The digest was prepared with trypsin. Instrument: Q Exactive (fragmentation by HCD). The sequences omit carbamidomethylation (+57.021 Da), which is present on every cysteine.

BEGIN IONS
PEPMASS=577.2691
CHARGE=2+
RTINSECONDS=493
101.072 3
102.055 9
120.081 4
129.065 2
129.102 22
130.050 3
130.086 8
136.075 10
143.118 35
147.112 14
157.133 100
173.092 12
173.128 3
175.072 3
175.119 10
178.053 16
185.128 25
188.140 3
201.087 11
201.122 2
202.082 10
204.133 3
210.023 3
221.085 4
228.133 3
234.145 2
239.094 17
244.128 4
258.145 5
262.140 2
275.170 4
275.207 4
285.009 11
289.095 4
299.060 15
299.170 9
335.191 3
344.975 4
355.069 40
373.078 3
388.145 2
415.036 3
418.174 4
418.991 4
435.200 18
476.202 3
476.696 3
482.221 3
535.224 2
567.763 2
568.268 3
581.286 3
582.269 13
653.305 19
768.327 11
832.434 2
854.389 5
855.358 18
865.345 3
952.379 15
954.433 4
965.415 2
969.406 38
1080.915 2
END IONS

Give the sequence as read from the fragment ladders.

For the precursor at m/z 577.2691 in charge state 2+, the neutral mass is 1152.524 Da.

With water plus a proton (19.018) as the starting point, the y ladder from the C-terminus reads:
y1 147.112: +128.094 = K
y2 275.170: +128.058 = Q
y3 435.200: +160.030 = C(+57.02)
y4 582.269: +147.069 = F
y5 653.305: +71.036 = A
y6 768.327: +115.022 = D
y7 855.358: +87.031 = S
y8 969.406: +114.048 = N
Between the last y ion and the whole peptide (MH+): 184.12 = maybe A + L/I; order not shown

b ladder (N-terminus first), start = proton (1.007):
b2 185.128: +184.121 = maybe A + L/I; order not shown
b3 299.170: +114.042 = N

The steps fix (184.121 Da)NSDAFCQK, where a mass stands for residues that they leave open.

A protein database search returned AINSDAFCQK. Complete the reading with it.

Gap 184.121 -> AI (184.121)
The peptide's calculated mass is 1152.523 Da.

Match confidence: near certain
Assigned peaks:
Imm-Q 101.072
Imm-F 120.081
y1-H2O 129.102
y1-NH3 130.086
y1 147.112
a2 157.133
b2 185.128
int(NS) 202.082
int(IN) 228.133
y2-NH3 258.145
y2 275.170
int(CQ) 289.095
b3 299.170
int(NSDA) 388.145
y3-NH3 418.174
y3 435.200
y8-H2O++ 476.202
y8-NH3++ 476.696
y4 582.269
y5 653.305
y6 768.327
y7 855.358
y8-NH3 952.379
y8 969.406